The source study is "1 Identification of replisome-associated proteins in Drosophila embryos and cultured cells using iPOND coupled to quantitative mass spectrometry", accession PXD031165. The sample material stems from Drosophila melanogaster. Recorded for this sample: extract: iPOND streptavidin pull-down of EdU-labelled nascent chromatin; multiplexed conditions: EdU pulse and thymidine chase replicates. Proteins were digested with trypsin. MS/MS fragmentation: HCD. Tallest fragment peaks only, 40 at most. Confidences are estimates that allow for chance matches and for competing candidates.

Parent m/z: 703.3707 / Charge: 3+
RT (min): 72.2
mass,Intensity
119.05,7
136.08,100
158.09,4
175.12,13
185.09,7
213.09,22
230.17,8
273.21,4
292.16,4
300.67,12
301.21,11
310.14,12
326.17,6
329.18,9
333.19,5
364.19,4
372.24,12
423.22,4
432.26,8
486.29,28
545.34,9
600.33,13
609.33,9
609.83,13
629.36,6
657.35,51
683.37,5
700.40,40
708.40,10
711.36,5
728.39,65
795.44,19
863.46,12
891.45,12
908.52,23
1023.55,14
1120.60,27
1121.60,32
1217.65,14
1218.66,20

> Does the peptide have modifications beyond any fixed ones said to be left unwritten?
Yes, as follows: a TMT 6/10/11-plex tag on the N-terminus.

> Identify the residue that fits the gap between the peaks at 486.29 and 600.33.
Between the peaks lies a gap of 114.04, matching asparagine (N), for which the residue mass is 114.04.

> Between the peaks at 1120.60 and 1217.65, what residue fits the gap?
Taking the difference yields 97.05, in agreement with proline (P), residue mass 97.05.

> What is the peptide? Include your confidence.
[+229.1629]-AANNGAYPPDLSYIVSAR
Est. probability: 0.99
Alternatives: none close

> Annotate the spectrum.
m/z 175.12: y1
m/z 333.19: y3
m/z 432.26: y4
m/z 545.34: y5
m/z 708.40: y6
m/z 795.44: y7
m/z 908.52: y8
m/z 1023.55: y9
m/z 1120.60: y10
m/z 1217.65: y11
m/z 609.33: y11^2+
m/z 301.21: b1
m/z 372.24: b2
m/z 486.29: b3
m/z 600.33: b4
m/z 657.35: b5
m/z 728.39: b6
m/z 891.45: b7
m/z 158.09: y1-NH3
m/z 711.36: b6-NH3
m/z 273.21: a1
m/z 629.36: a5
m/z 700.40: a6
m/z 863.46: a7
m/z 185.09: int(PD-CO)
m/z 213.09: int(PD)
m/z 310.14: int(PPD)
m/z 326.17: int(PDL)
m/z 364.19: int(LSY)
m/z 423.22: int(PPDL)
m/z 136.08: imm. Y
m/z 230.17: intact tag
m/z 609.83: y11^2+ iso1
m/z 1121.60: y10 iso1
m/z 1218.66: y11 iso1